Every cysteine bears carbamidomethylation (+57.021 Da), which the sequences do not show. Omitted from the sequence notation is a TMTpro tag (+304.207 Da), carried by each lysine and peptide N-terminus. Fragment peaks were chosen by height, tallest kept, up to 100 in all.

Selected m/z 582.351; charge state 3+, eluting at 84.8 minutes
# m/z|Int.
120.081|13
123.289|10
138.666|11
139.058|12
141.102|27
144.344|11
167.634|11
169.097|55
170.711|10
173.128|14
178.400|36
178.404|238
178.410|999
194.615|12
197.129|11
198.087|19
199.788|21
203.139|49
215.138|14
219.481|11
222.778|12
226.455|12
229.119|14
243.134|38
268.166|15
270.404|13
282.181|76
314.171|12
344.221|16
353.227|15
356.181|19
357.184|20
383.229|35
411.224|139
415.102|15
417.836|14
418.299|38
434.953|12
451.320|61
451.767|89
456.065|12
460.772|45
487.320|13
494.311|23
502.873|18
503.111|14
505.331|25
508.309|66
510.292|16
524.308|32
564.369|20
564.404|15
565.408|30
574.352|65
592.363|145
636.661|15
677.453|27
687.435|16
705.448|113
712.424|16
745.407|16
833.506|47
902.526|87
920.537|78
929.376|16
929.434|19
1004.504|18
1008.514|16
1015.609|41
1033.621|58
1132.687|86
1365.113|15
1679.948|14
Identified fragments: 203.139 -> y2 | 268.166 -> internal VPA | 282.181 -> internal PAL | 314.171 -> y3-H2O | 411.224 -> internal PALE | 418.299 -> b1 | 487.320 -> b2-H2O | 505.331 -> b2 | 524.308 -> internal PALEI | 564.369 -> a3 | 574.352 -> b3-H2O | 592.363 -> b3 | 677.453 -> a4 | 687.435 -> b4-H2O | 705.448 -> b4 | 712.424 -> y7 | 833.506 -> b5 | 902.526 -> b6-H2O | 920.537 -> b6 | 1015.609 -> b7-H2O | 1033.621 -> b7 | 1132.687 -> b8
Leading candidate: ISSIQSIVPALEIA
Confidence: near certain
Chemical formula: C73[13C]7H138N16[15N]2O24; Calculated monoisotopic mass: 1744.0307 Da; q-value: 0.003; Protein match: 60 kDa heat shock protein, mitochondrial (HSPD1, P10809); Protein positions: 251-264; Protein's organism: Homo sapiens; Measured neutral mass: 1744.031 Da; Order taken from the database: P9-E12, I13-A14

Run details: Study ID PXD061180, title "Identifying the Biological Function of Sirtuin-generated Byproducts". This one is from Homo sapiens. Recorded for this sample: strain: HCT116; material: cell lysate; extract: soluble fraction after 48-58 °C heat gradient; multiplexed treatments: water control, O-acetyl-ADP-ribose, ADP-ribose, nicotinamide, NAD, AMP (1 mM each). The peptides come from proteins digested with trypsin. Spectra were recorded on Orbitrap Fusion Lumos using HCD fragmentation.